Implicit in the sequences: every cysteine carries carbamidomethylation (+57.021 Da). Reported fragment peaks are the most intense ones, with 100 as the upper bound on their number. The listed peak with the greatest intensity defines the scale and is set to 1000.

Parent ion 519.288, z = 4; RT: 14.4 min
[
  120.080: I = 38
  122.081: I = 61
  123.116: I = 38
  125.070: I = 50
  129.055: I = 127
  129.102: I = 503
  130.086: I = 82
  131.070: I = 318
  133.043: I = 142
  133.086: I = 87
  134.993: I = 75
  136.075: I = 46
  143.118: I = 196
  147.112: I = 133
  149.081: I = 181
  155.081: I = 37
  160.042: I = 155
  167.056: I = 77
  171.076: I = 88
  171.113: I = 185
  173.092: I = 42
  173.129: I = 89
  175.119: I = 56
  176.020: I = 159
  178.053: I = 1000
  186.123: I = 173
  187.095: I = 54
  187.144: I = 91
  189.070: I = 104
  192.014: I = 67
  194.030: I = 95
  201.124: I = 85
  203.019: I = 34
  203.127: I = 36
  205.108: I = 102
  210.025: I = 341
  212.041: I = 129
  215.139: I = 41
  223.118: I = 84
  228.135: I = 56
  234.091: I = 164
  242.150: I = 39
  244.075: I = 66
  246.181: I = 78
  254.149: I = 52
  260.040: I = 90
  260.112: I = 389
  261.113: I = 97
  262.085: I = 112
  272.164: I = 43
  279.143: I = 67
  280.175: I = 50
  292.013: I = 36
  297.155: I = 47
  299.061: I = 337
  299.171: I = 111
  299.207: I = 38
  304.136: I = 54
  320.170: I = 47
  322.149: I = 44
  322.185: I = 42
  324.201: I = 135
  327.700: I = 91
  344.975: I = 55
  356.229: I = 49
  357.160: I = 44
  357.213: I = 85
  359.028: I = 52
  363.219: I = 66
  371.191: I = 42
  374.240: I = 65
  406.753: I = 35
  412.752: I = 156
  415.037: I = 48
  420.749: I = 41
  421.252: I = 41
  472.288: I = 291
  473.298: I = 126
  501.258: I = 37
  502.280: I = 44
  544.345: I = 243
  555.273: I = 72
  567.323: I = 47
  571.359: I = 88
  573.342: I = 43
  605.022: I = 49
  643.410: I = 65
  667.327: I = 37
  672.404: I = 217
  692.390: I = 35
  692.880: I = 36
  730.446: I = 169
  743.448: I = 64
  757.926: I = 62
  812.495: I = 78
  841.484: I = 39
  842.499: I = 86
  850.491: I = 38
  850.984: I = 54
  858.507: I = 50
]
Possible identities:
  CTLGKLQETGKQSVAVQVK (confidence 0.99)
Mods: only the fixed ones; Calculated mass: 2073.1252 Da; Bonds covered: 10 of 18; Taxon: Mus musculus; Measured neutral mass: 2073.123 Da; Residues the ladder does not order: C1-T2, G4-K5, L6-K11, A15-V16
Ions assigned: 129.102 is y1-18 | 130.086 is y1-17 | 133.043 is a1 | 147.112 is y1 | 234.091 is a2 | 244.075 is b2-18 | 246.181 is y2 | 262.085 is b2 | 356.229 is y3-18 | 357.160 is b3-18 | 357.213 is y3-17 | 374.240 is y3 | 420.749 is y8-18(2+) | 421.252 is y8-18(2+) 13C | 544.345 is y5 | 567.323 is y16(3+) | 605.022 is y17(3+) | 643.410 is y6 | 692.390 is y13-18(2+) | 692.880 is y13-17(2+) | 730.446 is y7 | 757.926 is y14(2+) | 841.484 is y8-17 | 850.491 is y16(2+) | 858.507 is y8

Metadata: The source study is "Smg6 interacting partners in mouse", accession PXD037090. The sample was sourced from Mus musculus. Sample details: material: testis lysate; treatment: immunoprecipitation with anti-SMG7. Proteolysis: trypsin. Instrument: LTQ Orbitrap Elite; fragmentation: HCD.